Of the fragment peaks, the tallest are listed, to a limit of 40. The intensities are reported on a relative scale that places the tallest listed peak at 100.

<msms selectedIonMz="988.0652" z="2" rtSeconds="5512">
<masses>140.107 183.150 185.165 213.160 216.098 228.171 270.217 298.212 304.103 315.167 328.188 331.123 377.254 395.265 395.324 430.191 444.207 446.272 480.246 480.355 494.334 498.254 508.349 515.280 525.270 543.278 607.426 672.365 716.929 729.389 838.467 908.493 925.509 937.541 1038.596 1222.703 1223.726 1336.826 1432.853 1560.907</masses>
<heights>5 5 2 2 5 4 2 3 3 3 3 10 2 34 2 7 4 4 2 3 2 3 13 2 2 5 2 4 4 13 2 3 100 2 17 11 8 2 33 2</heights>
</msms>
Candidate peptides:
- VLDSGAPIK[Propionyl]IPVGPETLGR (prob. 0.90)
Modifications: propionylation on K9
Precursor mass error: +0.4 ppm
Bond coverage: 10 of 18
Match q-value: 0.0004
From protein: ATP synthase F(1) complex catalytic subunit beta, mitochondrial (Atp5f1b, P56480)
Protein positions: 125-143
Organism: Mus musculus
Assignments: 446.272 (y4); 672.365 (y6); 729.389 (y7); 925.509 (y9); 1038.596 (y10); 1222.703 (y11); 1432.853 (y13); 716.929 (y13++); 1560.907 (y15); 213.160 (b2); 328.188 (b3); 543.278 (b6); 937.541 (b9); 908.493 (y9-NH3); 525.270 (b6-H2O); 185.165 (a2); 515.280 (a6); 216.098 (int SGA); 270.217 (int IK[Propionyl]-CO); 298.212 (int IK[Propionyl]); 331.123 (int DSGA); 395.265 (int PIK[Propionyl]); 480.246 (int PVGPE); 494.334 (int K[Propionyl]IPV); 498.254 (int PETLG); 508.349 (int PIK[Propionyl]I)

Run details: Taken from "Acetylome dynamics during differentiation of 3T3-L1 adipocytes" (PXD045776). Sample species: Mus musculus. Conditions of this sample: strain: 3T3-L1; material: differentiating adipocyte cells; extract: acetyl-lysine peptide immunoaffinity enrichment. Proteolytic enzyme: trypsin. The mass spectrometer used for acquisition was Q Exactive HF.